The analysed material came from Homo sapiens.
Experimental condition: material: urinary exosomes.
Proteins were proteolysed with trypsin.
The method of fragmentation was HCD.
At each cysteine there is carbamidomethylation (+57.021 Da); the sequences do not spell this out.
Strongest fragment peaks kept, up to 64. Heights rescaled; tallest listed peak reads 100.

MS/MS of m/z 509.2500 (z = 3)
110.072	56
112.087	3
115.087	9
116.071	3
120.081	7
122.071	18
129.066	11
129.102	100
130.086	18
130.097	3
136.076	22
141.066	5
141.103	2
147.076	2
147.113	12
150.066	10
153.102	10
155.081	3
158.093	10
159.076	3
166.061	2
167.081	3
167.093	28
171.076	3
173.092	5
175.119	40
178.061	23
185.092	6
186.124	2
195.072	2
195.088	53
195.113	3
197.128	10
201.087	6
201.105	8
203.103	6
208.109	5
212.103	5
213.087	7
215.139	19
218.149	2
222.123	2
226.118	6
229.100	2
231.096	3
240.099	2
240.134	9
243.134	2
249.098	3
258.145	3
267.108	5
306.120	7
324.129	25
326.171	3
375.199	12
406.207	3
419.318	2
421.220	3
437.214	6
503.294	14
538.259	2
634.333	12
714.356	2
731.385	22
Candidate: GHEITEQPMKAER
Confidence: firm
PTMs: none | Theoretical neutral mass: 1524.7355 Da | Error: -4.8 ppm | Species: Homo sapiens
Labelled peaks: 110.072 is H immonium | 112.087 is R-NH3 immonium | 158.093 is y1-NH3 | 167.093 is a2 | 173.092 is int AE-CO | 175.119 is y1 | 195.088 is b2 | 197.128 is int IT-H2O | 201.087 is int AE | 201.105 is int PM-CO | 203.103 is int TE-CO | 213.087 is int TE-H2O | 215.139 is int IT | 226.118 is int QP | 229.100 is int PM | 231.096 is int TE | 243.134 is int EI | 249.098 is int HE-H2O | 267.108 is int HE | 306.120 is b3-H2O | 324.129 is b3 | 375.199 is y3 | 421.220 is y7-H2O²⁺ | 437.214 is b4 | 503.294 is y4 | 538.259 is b5 | 634.333 is y5 | 714.356 is y6-NH3 | 731.385 is y6